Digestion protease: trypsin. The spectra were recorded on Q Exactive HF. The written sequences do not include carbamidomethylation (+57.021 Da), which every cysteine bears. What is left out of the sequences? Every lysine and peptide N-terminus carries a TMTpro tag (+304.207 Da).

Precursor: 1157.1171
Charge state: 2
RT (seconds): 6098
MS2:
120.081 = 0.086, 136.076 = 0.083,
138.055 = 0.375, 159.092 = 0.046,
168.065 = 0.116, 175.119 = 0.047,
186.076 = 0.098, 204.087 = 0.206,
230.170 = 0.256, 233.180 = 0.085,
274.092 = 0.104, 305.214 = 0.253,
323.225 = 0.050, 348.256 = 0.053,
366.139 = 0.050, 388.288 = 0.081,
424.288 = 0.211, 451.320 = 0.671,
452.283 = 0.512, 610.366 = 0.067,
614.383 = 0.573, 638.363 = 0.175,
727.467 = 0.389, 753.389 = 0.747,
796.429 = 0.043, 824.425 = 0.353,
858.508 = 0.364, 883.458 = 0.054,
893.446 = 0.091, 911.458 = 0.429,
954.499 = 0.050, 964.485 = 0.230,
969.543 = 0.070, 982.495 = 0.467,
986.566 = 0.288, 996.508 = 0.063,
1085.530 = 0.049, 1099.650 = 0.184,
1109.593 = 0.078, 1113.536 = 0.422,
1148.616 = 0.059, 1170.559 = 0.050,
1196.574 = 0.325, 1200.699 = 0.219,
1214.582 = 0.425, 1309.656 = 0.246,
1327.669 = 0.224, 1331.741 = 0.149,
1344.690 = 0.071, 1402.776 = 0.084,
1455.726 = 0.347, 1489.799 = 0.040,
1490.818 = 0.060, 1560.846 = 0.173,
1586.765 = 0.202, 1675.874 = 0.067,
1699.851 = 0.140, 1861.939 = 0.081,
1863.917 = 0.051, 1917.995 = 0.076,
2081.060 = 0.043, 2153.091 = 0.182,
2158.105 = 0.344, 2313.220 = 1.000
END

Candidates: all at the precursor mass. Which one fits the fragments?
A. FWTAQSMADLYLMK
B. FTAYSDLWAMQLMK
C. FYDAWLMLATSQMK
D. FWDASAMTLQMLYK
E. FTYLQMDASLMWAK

D, FWDASAMTLQMLYK. How many b and y ions does each candidate match? 7 for A, 3 for B, 5 for C, 25 for D and 3 for E.

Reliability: very high
Labelled peaks: {"451.32": "y1", "614.38": "y2", "727.47": "y3", "858.51": "y4", "986.57": "y5", "1099.65": "y6", "1200.70": "y7", "1331.74": "y8", "1402.78": "y9", "1489.80": "y10", "1560.85": "y11", "1675.87": "y12", "1861.94": "y13", "452.28": "b1", "638.36": "b2", "753.39": "b3", "824.43": "b4", "911.46": "b5", "982.50": "b6", "1113.54": "b7", "1214.58": "b8", "1327.67": "b9", "1455.73": "b10", "1586.77": "b11", "1699.85": "b12", "969.54": "y5-NH3", "893.45": "b5-H2O", "964.49": "b6-H2O", "1196.57": "b8-H2O", "1309.66": "b9-H2O", "424.29": "a1", "610.37": "a2", "796.43": "a4", "883.46": "a5", "954.50": "a6", "2313.22": "precursor", "120.08": "F immonium", "136.08": "Y immonium", "159.09": "W immonium", "305.21": "cleaved tag"}